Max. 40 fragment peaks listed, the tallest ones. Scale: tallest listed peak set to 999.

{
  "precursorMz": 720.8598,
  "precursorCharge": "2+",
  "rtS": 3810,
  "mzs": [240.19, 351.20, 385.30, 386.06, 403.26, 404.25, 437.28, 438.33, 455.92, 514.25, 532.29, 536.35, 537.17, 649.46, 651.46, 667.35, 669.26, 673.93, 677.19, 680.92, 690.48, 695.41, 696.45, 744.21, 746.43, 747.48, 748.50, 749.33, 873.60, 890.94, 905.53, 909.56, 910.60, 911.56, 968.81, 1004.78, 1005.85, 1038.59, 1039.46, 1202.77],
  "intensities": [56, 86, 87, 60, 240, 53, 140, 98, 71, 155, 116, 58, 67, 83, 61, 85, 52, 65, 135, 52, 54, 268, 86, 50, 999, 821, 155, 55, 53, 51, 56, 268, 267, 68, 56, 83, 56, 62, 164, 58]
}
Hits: {"(pyro)-QKYEYPLVFDR": 0.99}
Mods: cyclisation to pyroglutamate on the N-terminus | Calculated monoisotopic mass: 1439.7085 Da | Share of listed intensity explained: 51% | Cleavages seen: 7 of 10 | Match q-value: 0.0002 | Neutral mass: 1439.705 Da
Ions assigned:
  240.19 b2
  385.30 b3-H2O
  403.26 b3
  404.25 b3 isotope
  437.28 y3
  514.25 b4-H2O
  532.29 b4
  536.35 y4
  649.46 y5
  667.35 a5
  695.41 b5
  696.45 b5 isotope
  746.43 y6
  905.53 b7
  909.56 y7
  1038.59 y8

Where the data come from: Species sampled: Sus scrofa domesticus. Sample conditions: strain: Pietrain; material: ejaculated spermatozoa; health: mature fertile; fraction: gel band 3; extract: SDS extraction, SDS-PAGE in-gel tryptic digest. Cleaved with trypsin. MS instrument: LTQ Orbitrap Velos | fragmentation: CID. Expect fragment mass errors of up to 0.5 m/z.